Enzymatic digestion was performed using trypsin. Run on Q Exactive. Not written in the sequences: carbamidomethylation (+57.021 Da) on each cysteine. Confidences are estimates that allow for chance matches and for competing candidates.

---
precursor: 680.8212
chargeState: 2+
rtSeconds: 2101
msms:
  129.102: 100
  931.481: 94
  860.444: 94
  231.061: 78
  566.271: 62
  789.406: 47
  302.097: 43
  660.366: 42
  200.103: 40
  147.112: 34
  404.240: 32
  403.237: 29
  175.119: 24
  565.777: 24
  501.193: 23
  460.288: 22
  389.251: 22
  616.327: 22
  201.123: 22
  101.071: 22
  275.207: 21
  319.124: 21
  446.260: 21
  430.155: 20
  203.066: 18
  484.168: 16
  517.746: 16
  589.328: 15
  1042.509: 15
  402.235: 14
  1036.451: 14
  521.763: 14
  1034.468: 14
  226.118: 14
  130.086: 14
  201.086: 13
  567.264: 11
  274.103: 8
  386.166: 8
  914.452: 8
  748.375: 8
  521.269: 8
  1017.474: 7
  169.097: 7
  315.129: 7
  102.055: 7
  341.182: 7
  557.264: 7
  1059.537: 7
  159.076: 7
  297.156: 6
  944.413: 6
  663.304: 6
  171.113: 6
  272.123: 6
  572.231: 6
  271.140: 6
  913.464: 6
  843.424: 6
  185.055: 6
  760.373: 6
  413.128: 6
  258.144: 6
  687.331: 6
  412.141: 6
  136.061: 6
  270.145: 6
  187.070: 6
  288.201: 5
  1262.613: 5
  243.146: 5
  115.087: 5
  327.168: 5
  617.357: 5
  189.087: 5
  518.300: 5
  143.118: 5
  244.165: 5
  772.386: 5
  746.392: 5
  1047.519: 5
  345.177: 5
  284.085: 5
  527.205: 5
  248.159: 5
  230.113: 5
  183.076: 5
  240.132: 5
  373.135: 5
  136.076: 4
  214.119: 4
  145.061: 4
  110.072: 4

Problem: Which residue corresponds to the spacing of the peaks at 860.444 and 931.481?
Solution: The gap is 71.037, which matches alanine (A), residue mass 71.037.

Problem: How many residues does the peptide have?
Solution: The peptide is 13 residues long.

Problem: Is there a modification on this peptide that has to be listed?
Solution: Negative.

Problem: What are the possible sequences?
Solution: DDAQAAEAEANKK, 99%

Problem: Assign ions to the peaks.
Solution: 129.10 is y(1)-18, 931.48 is y(9), 860.44 is y(8), 231.06 is b(2), 789.41 is y(7), 302.10 is b(3), 660.37 is y(6), 200.10 is int. AQ, 147.11 is y(1), 501.19 is b(5), 460.29 is y(4), 389.25 is y(3), 101.07 is Q immonium, 275.21 is y(2), 430.16 is b(4), 203.07 is a(2), 484.17 is b(5)-17, 589.33 is y(5), 1042.51 is y(10)-17, 521.76 is y(10)-17(2+), 130.09 is y(1)-17, 201.09 is int. AE, 274.10 is a(3), 386.17 is int. DAQA, 914.45 is y(9)-17, 521.27 is y(10)-18(2+), 315.13 is int. DAQ, 102.06 is E immonium, 1059.54 is y(10), 159.08 is int. DA-28, 272.12 is int. AAE, 572.23 is b(6), 271.14 is int. AQA, 913.46 is y(9)-18, 843.42 is y(8)-17, 413.13 is b(4)-17, 412.14 is b(4)-18, 187.07 is int. DA, 243.15 is int. NK, 772.39 is y(7)-17, 284.09 is b(3)-18, 183.08 is int. AE-18

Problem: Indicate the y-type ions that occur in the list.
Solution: y1, y2, y3, y4, y5, y6, y7, y8, y9 and y10.